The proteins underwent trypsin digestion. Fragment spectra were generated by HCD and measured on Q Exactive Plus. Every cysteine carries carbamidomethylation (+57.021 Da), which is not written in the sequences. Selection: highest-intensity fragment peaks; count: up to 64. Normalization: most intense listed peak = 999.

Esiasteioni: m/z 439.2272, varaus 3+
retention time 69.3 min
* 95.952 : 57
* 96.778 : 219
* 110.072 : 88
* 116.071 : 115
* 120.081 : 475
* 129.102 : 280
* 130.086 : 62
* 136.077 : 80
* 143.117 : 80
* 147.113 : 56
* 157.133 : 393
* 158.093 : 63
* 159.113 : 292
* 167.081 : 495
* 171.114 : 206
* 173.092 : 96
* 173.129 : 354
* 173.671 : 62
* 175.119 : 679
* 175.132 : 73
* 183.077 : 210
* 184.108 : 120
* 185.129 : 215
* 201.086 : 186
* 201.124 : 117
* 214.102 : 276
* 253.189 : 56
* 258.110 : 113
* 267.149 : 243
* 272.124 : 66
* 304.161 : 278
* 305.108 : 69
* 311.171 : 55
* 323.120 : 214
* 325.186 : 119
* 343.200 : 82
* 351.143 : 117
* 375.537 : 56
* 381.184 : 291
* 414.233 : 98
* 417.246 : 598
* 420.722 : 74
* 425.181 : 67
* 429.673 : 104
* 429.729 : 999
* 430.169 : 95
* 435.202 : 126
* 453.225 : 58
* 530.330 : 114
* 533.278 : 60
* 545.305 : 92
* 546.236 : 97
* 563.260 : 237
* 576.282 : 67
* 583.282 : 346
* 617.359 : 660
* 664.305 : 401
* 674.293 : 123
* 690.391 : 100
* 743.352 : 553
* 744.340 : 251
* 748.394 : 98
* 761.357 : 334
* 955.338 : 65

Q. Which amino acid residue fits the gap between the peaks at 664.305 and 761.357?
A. A difference of 97.052 is observed; it matches proline (P), residue mass 97.053.

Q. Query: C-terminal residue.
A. Arginine (R).

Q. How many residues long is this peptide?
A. Peptide length = 12 residues.

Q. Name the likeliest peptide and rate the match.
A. LAEAGIPTQMER, probability 99%

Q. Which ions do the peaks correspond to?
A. 157.133 a2, 158.093 y1-NH3, 175.119 y1, 185.129 b2, 258.110 EAG internal, 272.124 AEA internal, 304.161 y2, 381.184 y6^2, 435.202 y3, 546.236 y4-NH3, 563.260 y4, 664.305 y5, 743.352 y6-H2O, 744.340 y6-NH3, 761.357 y6

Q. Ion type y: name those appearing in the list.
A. y1, y2, y3, y4, y5 and y6.

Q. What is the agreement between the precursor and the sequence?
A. Calculated m/z 439.2273 implies an error of -0.3 ppm.

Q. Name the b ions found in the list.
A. b2.

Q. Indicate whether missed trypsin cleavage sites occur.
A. No missed sites.